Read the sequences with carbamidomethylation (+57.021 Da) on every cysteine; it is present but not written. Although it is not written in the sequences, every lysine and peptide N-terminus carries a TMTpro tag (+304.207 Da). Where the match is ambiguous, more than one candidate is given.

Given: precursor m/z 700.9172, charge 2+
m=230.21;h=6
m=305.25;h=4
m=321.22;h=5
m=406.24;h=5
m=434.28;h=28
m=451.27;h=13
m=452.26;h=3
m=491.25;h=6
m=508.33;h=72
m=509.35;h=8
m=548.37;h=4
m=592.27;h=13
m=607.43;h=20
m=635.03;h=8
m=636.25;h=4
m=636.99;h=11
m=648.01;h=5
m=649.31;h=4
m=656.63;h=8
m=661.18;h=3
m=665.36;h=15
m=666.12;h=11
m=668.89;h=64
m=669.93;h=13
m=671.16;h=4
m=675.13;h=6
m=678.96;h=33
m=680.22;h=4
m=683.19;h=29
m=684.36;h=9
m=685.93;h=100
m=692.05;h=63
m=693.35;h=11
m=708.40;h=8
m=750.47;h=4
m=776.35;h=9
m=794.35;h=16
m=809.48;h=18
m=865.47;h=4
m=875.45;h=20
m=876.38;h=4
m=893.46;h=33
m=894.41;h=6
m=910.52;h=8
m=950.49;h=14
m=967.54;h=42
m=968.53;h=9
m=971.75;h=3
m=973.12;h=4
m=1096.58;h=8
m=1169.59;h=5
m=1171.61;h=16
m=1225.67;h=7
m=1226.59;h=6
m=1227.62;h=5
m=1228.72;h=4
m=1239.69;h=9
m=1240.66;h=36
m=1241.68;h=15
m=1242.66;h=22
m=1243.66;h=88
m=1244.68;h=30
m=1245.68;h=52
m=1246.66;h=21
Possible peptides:
- EGTTTVGK	99%
Chemical formula: C48[13C]14H107N11[15N]4O20
Theoretical neutral mass: 1399.8168 Da
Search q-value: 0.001
Protein match: Kinesin-like protein KIF14 (KIF14, Q15058)
Protein's organism: Homo sapiens
Measured neutral mass: 1399.820 Da
Order not shown by the fragments: none
Assignments: y1 (451.27), y2 (508.33), y3 (607.43), y4 (708.40), y5 (809.48), y6 (910.52), y7 (967.54), b1 (434.28), b3 (592.27), b4 (693.35), b5 (794.35), b6 (893.46), b7 (950.49), b5-H2O (776.35), b6-H2O (875.45), a1 (406.24), a4 (665.36), a6 (865.47), prec-H2O²⁺ (692.05), y1+i (452.26), y2+i (509.35), b6-H2O+i (876.38), b6+i (894.41), y7+i (968.53)

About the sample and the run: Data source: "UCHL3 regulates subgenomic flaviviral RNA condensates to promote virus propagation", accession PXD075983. Organism(s): Homo sapiens. The study asks which host proteins associate with Zika virus subgenomic flaviviral RNA (sfRNA) during infection. HEK293 cells expressing a BoxB-tagged sfRNA or a control RNA motif together with the BASU biotin ligase were infected with Zika virus or mock-infected, and biotinylated proteins were captured on streptavidin and quantified by isobaric-labelled LC-MS/MS. Experimental condition: strain: HEK293; material: streptavidin pulldown of cell lysate; extract: biotinylated proteins (BASU proximity labelling, streptavidin enrichment); mixed conditions: ZIKV sfRNA-BoxB or control RNA motif, Zika virus or mock infection. Enzyme: trypsin. MS/MS on Q Exactive HF, fragmentation by CID. Fragment masses are of low resolution, good to about 0.5 m/z.